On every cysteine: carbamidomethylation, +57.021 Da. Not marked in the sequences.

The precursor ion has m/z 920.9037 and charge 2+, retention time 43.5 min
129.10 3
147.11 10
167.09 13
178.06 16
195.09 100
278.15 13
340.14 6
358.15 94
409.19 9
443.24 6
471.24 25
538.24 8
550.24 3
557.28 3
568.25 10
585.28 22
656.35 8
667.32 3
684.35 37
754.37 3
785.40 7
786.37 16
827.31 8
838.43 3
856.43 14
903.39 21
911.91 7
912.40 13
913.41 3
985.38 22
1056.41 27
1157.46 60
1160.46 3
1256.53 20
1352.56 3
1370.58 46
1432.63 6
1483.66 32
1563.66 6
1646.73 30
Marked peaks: 147.11 (y1 +K) | 278.15 (y2 +M) | 409.19 (y3 +M) | 538.24 (y4 +E) | 827.31 (y6 +CE) | 985.38 (y8 +GT) | 1056.41 (y9 +A) | 1157.46 (y10 +T) | 1256.53 (y11 +V) | 1370.58 (y12 +N) | 1483.66 (y13 +L) | 1646.73 (y14 +Y) | 195.09 (b2 +GH) | 358.15 (b3 +Y) | 471.24 (b4 +L) | 585.28 (b5 +N) | 684.35 (b6 +V) | 785.40 (b7 +T) | 856.43 (b8 +A) | 1432.63 (b13) | 1563.66 (b14 +M) | 129.10 (y1-H2O) | 1352.56 (y12-H2O) | 340.14 (b3-H2O) | 568.25 (b5-NH3) | 667.32 (b6-NH3) | 838.43 (b8-H2O) | 167.09 (a2) | 443.24 (a4) | 557.28 (a5) | 656.35 (a6) | 912.40 (precursor-NH3 2+)
Rank 1: GHYLNVTAGTCEEMMK
ID confidence: 99%
Close rivals: -
Monoisotopic mass: 1839.7954 Da | Mass error: -1.4 ppm | Matched intensity: 90% | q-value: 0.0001 | Protein: Ribulose bisphosphate carboxylase large chain (cbbL, P54205) | Protein positions: 232-247 | Species: Synechocystis sp. | Precursor neutral mass: 1839.793 Da | Residues the ladder does not order: G1-H2, G9-T10, C11-E12

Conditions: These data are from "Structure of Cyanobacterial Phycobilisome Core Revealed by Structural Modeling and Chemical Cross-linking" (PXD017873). Species: Synechocystis sp. PCC 6803 substr. GT-S. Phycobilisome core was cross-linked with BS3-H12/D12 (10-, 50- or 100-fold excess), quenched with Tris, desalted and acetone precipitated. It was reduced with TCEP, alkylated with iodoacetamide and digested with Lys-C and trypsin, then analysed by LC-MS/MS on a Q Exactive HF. Conditions of this sample: treatment: BS3 chemical cross-linking. Proteins were cut into peptides with trypsin. Instrument used: Q Exactive HF.